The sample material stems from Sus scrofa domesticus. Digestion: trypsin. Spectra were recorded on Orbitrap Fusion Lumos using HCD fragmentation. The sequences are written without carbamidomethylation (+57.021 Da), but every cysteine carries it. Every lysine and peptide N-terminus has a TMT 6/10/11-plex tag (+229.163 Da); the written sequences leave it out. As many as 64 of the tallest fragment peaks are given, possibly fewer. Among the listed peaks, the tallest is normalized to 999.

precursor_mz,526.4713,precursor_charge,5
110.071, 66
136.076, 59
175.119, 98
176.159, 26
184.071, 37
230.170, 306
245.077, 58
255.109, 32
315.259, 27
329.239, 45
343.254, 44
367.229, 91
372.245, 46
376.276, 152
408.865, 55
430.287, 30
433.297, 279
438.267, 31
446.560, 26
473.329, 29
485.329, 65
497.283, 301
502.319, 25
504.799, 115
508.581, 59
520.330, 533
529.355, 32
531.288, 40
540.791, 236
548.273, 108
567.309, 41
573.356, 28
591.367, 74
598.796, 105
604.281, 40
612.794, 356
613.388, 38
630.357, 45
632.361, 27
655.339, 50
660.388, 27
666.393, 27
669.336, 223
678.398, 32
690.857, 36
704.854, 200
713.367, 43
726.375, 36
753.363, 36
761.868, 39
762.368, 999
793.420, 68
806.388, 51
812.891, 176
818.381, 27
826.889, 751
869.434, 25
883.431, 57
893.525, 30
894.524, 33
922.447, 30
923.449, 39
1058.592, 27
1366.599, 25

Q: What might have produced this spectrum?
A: HAEQERDELADEIANSASGK
Posterior probability: 99%

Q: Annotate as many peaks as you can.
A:
110.071: Imm-H
230.170: cleaved tag
245.077: internal DE
367.229: b1
376.276: y1
408.865: b8+++
433.297: y2
438.267: b2
446.560: b9+++
502.319: y3-H2O
508.581: b11+++
520.330: y3
548.273: b7++
567.309: b3
573.356: y4-H2O
591.367: y4
604.281: b8-NH3++
612.794: b8++
660.388: y5-H2O
669.336: b9++
678.398: y5
704.854: b10++
753.363: b11-H2O++
762.368: b11++
818.381: b12-NH3++
826.889: b12++
883.431: b13++

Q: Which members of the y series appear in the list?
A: y1, y2, y3, y4 and y5.

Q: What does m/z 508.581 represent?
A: mz=508.581; ion=b11+++; description=the first 11 residues (HAEQERDELAD), charge 3+

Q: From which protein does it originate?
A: Myosin-10 (A0A480HB69), residues 1698 to 1717; number of other genes with the same peptide: 12.